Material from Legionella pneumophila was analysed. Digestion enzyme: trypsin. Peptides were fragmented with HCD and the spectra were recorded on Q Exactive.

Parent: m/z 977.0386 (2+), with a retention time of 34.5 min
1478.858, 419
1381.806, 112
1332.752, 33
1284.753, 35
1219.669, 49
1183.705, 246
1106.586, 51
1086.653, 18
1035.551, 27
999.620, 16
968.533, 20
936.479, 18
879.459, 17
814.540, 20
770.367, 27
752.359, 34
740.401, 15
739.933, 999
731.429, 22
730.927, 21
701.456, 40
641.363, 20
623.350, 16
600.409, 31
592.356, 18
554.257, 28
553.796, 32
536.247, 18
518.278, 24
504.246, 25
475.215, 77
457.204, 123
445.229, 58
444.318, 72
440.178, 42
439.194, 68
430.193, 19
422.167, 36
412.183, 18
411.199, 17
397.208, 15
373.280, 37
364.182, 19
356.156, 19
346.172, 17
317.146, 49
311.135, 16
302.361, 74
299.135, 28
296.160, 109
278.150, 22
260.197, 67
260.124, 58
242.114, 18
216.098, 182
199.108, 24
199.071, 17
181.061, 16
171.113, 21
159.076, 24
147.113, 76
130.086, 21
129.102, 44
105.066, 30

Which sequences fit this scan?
{"SQTGTPPTPSGQITGVALLK": "near certain"}

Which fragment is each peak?
129.102,y1-H2O
130.086,y1-NH3
147.113,y1
159.076,internal TG
171.113,internal VA
199.071,b2-NH3
199.108,internal TP
216.098,b2
242.114,internal PSG
260.124,internal TGT
260.197,y2
278.150,internal TPP-H2O
296.160,internal TPP
299.135,b3-H2O
317.146,b3
356.156,b4-H2O
373.280,y3
397.208,internal TPPT
444.318,y4
457.204,b5-H2O
475.215,b5
554.257,b6-H2O
592.356,y12++
600.409,y6
701.456,y7
730.927,y15-H2O++
731.429,y15-H2O++ 13C
739.933,y15++
752.359,b8-H2O
770.367,b8
814.540,y8
999.620,y10
1086.653,y11
1183.705,y12
1284.753,y13
1381.806,y14
1478.858,y15